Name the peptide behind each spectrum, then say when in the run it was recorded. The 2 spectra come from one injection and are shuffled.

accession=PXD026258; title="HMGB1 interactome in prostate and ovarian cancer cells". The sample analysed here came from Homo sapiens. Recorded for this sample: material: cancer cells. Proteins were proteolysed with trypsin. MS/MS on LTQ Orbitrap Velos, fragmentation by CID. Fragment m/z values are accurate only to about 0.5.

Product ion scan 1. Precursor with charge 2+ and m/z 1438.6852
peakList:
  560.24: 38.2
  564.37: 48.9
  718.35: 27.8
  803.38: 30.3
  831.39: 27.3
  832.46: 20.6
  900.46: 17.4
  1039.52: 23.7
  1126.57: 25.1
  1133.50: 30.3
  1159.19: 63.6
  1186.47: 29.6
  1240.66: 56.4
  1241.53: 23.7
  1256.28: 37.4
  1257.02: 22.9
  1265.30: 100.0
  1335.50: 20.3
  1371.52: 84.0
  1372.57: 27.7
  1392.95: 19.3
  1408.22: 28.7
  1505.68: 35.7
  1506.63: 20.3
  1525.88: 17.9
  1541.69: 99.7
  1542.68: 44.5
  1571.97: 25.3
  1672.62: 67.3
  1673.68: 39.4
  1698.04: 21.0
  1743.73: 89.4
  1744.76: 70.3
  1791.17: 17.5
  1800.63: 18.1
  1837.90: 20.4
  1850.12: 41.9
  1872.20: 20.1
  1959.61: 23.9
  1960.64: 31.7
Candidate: [-17.0265]-QVHPDTGISSKAMGIMNSFVNDIFER - 99%
Peak assignments:
560.24: b5
564.37: y4
718.35: b7
803.38: a8
831.39: b8
900.46: b9-H2O
1039.52: y8
1126.57: y9
1133.50: b11
1159.19: y21(2+)
1186.47: b12-H2O
1240.66: y10
1241.53: y10 iso1
1265.30: y23(2+)
1335.50: b13
1371.52: y11
1372.57: y11 iso1
1505.68: b15
1506.63: b15 iso1
1541.69: y13
1542.68: y13 iso1
1672.62: y14
1673.68: y14 iso1
1743.73: y15
1744.76: y15 iso1
1837.90: b18
Eluted at 76.6 min

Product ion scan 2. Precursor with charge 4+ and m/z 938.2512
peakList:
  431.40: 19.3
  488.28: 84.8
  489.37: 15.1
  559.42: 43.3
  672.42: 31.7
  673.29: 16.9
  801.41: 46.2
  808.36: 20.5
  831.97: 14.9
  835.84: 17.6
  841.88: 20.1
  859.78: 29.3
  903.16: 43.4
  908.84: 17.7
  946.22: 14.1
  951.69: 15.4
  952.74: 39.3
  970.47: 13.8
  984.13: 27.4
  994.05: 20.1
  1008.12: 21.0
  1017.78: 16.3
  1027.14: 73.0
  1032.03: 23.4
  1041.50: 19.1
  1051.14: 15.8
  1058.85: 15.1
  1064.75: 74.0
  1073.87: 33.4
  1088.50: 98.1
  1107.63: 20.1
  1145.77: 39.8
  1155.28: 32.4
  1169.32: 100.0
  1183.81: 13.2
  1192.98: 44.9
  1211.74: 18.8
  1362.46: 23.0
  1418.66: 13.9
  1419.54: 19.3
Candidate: KGNYSERVGAGAPVYLAAVLEYLTAEILELAGNAAR - 99%
Peak assignments:
431.40: y4
488.28: y5
489.37: y5 iso1
559.42: y6
672.42: y7
673.29: y7 iso1
801.41: y8
808.36: b23(3+)
831.97: b16(2+)
841.88: b24(3+)
903.16: b18(2+)
908.84: b26(3+)
946.22: b27(3+)
952.74: b19(2+)
984.13: b28(3+)
1027.14: b29(3+)
1064.75: b30(3+) or b21-H2O(2+)
1073.87: b21(2+)
1088.50: b31(3+)
1107.63: b32(3+)
1155.28: b22(2+)
1169.32: b34(3+)
1192.98: b35(3+)
1211.74: b23(2+)
1362.46: b26(2+)
1418.66: b27(2+)
Eluted at 98.3 min